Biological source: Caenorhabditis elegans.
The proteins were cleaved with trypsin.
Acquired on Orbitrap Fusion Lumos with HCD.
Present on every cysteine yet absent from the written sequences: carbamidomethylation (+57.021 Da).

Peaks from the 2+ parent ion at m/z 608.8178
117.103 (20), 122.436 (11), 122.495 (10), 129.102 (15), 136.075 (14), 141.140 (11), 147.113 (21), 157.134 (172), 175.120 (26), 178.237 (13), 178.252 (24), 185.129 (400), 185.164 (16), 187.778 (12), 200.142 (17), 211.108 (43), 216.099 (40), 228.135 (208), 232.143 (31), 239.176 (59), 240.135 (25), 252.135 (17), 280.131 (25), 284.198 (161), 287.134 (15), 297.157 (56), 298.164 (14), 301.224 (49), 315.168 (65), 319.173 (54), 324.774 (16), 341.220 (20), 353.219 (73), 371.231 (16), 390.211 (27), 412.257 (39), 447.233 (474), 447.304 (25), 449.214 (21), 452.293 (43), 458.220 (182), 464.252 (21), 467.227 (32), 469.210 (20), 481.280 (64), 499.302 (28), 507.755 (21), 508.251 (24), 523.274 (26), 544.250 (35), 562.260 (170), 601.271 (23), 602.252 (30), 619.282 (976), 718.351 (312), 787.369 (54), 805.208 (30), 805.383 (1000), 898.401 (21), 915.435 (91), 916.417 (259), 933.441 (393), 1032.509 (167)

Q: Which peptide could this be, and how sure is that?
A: ALVQSVGN(deam)GASGR
Confidence: 99%
Other possibilities: -

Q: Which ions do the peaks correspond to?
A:
y1: 175.120
y2: 232.143
y3: 319.173
y4: 390.211
y5: 447.233
y6: 562.260
y7: 619.282
y8: 718.351
y9: 805.383
y10: 933.441
y10^2: 467.227
y11: 1032.509
b2: 185.129
b3: 284.198
b4: 412.257
y6-H2O: 544.250
y7-H2O: 601.271
y7-NH3: 602.252
y9-H2O: 787.369
y10-H2O: 915.435
y10-NH3: 916.417
y10-H2O^2: 458.220
y11-H2O^2: 507.755
b5-H2O: 481.280
a2: 157.134
int. VQ-CO: 200.142
int. QS: 216.099
int. VQ: 228.135
int. VQS-H2O: 297.157
int. VQS: 315.168
int. LVQ: 341.220
y11-H2O^2 13C: 508.251

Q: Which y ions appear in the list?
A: y1, y2, y3, y4, y5, y6, y7, y8, y9, y10 and y11.

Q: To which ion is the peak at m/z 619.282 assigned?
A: m/z 619.282, ion y7, the last 7 residues (GNGASGR), charge 1+.